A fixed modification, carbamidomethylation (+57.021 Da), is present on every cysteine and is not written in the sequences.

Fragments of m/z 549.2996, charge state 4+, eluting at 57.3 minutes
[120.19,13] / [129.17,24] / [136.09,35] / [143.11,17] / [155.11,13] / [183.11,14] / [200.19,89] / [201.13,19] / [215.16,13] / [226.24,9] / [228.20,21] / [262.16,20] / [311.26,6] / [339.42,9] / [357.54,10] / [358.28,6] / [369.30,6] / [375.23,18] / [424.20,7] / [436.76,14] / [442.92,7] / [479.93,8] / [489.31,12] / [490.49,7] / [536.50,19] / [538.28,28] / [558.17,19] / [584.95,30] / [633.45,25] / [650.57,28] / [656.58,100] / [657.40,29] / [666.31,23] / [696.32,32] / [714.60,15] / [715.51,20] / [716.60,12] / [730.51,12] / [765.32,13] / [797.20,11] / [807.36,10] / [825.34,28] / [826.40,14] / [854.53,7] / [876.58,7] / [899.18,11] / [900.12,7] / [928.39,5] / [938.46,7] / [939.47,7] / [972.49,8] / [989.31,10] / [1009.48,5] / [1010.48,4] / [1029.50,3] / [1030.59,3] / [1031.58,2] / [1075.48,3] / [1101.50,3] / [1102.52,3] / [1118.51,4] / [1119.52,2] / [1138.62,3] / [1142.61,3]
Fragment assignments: 656.58 [y18^3] | 200.19 [a2] | 136.09 [imm. Y] | 696.32 [y6] | 825.34 [y7] | 538.28 [y4] | 129.17 [y1-H2O] | 228.20 [b2] | 262.16 [y2] | 375.23 [y3] | 143.11 [b3^2] | 826.40 [y7+i] | 120.19 [imm. F] | 730.51 [b7] | 489.31 [y13^3] | 797.20 [y14^2] | 899.18 [y16^2] | 807.36 [y7-H2O] | 938.46 [y8] | 358.28 [y3-NH3] | 1009.48 [y9] | 928.39 [b9] | 1010.48 [y9+i] | 1138.62 [y10]
Best candidate: NIGLGFKTPKEAIEGTYIDK
Certainty: 99%
Calculated monoisotopic mass: 2193.1681 Da; Mass error: +0.5 ppm; Intensity explained: 54%

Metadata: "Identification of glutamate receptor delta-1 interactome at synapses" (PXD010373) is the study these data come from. This one is from Mus musculus. For digestion, trypsin was used. Peptides were fragmented with HCD and the spectra were recorded on Orbitrap Fusion Lumos. Expect fragment mass errors of up to 0.5 m/z.